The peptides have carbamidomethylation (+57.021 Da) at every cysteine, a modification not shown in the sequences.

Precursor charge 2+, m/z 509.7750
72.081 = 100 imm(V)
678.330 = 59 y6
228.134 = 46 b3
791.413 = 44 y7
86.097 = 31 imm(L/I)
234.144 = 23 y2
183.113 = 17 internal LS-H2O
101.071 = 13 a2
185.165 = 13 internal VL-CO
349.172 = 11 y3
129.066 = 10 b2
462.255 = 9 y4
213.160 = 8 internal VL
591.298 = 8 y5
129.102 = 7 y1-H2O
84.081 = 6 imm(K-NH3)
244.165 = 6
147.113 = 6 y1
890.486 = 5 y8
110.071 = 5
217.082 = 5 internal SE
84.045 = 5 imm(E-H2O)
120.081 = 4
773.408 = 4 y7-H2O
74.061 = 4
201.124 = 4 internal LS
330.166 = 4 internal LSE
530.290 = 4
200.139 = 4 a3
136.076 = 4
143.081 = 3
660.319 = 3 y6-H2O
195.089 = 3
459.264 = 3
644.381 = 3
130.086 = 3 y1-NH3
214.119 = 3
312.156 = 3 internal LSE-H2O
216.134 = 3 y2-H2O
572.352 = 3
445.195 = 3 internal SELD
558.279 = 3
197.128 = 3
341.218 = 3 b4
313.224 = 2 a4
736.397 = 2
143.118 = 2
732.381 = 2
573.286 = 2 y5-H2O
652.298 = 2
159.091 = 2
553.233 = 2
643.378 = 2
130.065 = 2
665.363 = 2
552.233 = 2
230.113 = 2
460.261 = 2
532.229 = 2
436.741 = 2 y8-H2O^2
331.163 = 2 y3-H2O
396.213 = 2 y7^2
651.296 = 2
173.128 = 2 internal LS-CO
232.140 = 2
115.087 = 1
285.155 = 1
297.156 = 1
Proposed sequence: GAVLSELDSK (confident, 99%)
PTMs: none
Formula: C43H75N11O17
Error: +1.2 ppm
Matched intensity: 85%
Bonds covered: 8 of 9
Neutral mass: 1017.535 Da

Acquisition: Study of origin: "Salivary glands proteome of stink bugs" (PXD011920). Salivary glands of four mature females per species dissected, sonicated in extraction buffer, centrifuged; reduced, alkylated, 2D Clean-Up Kit, in-solution trypsin digestion; nanoLC-ESI Q Exactive Plus, positive mode. Experimental condition: material: salivary glands (mature females); extract: soluble protein, trypsin digest. Proteolysis was carried out with trypsin. What were the spectra measured on? Q Exactive Plus.